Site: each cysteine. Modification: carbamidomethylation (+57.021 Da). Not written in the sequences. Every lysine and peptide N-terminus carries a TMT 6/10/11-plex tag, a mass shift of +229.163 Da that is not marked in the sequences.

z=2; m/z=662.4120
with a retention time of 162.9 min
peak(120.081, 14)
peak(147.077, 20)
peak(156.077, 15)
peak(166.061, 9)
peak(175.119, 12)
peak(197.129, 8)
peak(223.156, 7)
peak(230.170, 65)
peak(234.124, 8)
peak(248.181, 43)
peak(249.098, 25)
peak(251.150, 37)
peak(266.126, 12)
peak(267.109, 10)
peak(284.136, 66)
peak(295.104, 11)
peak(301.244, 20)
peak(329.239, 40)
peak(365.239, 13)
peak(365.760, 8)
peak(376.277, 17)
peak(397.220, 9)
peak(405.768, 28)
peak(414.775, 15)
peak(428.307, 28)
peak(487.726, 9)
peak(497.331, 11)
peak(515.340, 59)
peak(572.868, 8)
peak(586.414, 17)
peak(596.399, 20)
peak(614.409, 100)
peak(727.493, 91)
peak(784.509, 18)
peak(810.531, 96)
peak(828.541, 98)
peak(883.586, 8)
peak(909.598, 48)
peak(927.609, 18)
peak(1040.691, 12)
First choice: VVSVLTVLHQ (99%)
Modified residues: only the fixed ones
Molecular formula: C58[13C]4H107N14[15N]O16
Monoisotopic mass: 1322.8125 Da
Intensity explained: 77%
Precursor neutral mass: 1322.809 Da
Cleavage: one end was not made by the enzyme
Residues the ladder does not order: none
Assignments: 147.077 (y1), 223.156 (int(LH-CO)), 230.170 (intact tag), 251.150 (int(LH)), 266.126 (y2-H2O), 267.109 (y2-NH3), 284.136 (y2), 301.244 (a1), 329.239 (b1), 397.220 (y3), 428.307 (b2), 497.331 (b3-H2O), 515.340 (b3), 586.414 (a4), 596.399 (b4-H2O), 614.409 (b4), 727.493 (b5), 810.531 (b6-H2O), 828.541 (b6), 909.598 (b7-H2O), 927.609 (b7), 1040.691 (b8)

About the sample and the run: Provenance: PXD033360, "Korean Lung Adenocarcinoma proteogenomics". The sample was obtained from Homo sapiens. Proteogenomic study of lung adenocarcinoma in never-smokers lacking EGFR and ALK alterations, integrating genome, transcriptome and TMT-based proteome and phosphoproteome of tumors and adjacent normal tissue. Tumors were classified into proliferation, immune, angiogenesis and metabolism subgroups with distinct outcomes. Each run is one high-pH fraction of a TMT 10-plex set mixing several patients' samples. Conditions of this sample: material: lung tissue; clinical group: never-smoker lung adenocarcinoma without EGFR or ALK alteration; extract: tryptic peptides, high-pH reversed-phase fraction, global proteome; fraction: 2. The proteins were cleaved with trypsin. Data were collected with HCD fragmentation on Q Exactive.